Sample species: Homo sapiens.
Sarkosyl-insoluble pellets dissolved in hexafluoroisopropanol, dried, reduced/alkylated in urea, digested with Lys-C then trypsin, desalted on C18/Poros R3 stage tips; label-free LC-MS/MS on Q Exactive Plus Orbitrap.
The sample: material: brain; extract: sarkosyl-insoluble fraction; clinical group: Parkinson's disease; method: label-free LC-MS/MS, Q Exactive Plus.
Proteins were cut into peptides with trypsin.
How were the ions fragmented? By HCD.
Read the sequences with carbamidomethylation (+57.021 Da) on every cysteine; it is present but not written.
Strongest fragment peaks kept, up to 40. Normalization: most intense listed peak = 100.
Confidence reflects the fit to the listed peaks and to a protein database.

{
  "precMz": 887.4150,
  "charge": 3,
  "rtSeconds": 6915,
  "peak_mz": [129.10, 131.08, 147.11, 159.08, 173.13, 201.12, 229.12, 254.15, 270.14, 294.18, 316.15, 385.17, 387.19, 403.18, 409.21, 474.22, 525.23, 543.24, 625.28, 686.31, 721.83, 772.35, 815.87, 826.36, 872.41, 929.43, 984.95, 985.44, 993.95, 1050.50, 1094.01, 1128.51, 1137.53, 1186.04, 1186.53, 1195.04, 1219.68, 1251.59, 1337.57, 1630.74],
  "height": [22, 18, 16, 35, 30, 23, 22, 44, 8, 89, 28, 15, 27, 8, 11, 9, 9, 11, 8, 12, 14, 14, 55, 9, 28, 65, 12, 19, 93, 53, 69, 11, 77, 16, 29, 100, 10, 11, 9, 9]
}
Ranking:
- ASIDSSLENLSTASSRSQSNSEDFK (firm)
Modifications: none
Monoisotopic mass: 2659.2209 Da
Error: +0.8 ppm
Intensity explained: 96%
Cleavages seen: 17 of 24
Protein's organism: Homo sapiens
Peak annotations:
147.11: y1
294.18: y2
409.21: y3
625.28: y5
826.36: y7
686.31: y12 2+
721.83: y13 2+
772.35: y14 2+
1630.74: y15
815.87: y15 2+
872.41: y16 2+
929.43: y17 2+
993.95: y18 2+
1050.50: y19 2+
1094.01: y20 2+
1137.53: y21 2+
1195.04: y22 2+
1251.59: y23 2+
159.08: b2
387.19: b4
474.22: b5
129.10: y1-H2O
984.95: y18-H2O 2+
985.44: y18-NH3 2+
1128.51: y21-H2O 2+
1186.04: y22-H2O 2+
1186.53: y22-NH3 2+
254.15: b3-H2O
543.24: b6-H2O
131.08: a2
173.13: int. SI-CO
201.12: int. SI
229.12: int. ID
316.15: int. SID
403.18: int. SIDS